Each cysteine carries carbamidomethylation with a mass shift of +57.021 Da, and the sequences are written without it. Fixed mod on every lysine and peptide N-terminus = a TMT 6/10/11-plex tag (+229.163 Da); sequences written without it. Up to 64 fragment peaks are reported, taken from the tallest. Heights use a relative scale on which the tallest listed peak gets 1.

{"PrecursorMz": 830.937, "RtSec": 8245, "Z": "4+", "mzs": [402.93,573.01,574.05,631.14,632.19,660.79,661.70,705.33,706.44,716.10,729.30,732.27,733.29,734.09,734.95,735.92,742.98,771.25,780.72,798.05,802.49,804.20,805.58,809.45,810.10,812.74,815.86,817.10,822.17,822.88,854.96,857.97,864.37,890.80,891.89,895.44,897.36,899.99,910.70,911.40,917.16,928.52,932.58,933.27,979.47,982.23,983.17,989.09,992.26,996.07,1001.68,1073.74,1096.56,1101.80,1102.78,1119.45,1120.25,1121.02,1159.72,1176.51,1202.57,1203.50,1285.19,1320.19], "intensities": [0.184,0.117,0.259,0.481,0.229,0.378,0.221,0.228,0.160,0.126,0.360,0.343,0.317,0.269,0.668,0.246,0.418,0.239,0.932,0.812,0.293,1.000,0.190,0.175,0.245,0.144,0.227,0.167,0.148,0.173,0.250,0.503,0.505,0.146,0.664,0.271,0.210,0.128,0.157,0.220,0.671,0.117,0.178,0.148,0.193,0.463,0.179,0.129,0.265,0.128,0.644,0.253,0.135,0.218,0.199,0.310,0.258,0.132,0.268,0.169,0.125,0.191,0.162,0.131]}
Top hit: NYVVVLSDGPALHPAHTPQISYTGPSASGR [99%]
PTMs: only the fixed ones | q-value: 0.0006 | Protein: Cytoplasmic protein NCK2 (Nck2, O55033) | Precursor neutral mass: 3319.719 Da | Residues the ladder does not order: N1-V4, S7-D8, P10-A11, P14-T17, P18-Q19, P25-A27, S28-R30
Peaks accounted for: b5 804.20, b13++ 798.05, b6 917.16, y22+++ 734.95, b27+++ 1001.68, y17++ 864.37, y7 631.14, y10 982.23, b19+++ 742.98, y13++ 660.79, y8 732.27, b8 1119.45, y9 895.44, y6 574.05, y7 isotope 632.19, b4 705.33, y22++ 1101.80, y10 isotope 983.17, y18++ 932.58, b21+++ 809.45, b9 1176.51, y19++ 989.09, y24++ 1202.57

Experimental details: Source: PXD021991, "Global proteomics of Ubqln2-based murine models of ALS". Species listed for the study: Homo sapiens and Mus musculus. Conditions of this sample: material: hippocampus; tmt channels: Ubqln2 knockout and wild type littermates mixed; method: TMT10-plex SPS-MS3, Orbitrap Fusion; fraction: 11. The protease used was trypsin. The data were collected using CID fragmentation. Low-resolution MS/MS; allow 0.5 m/z on fragment masses.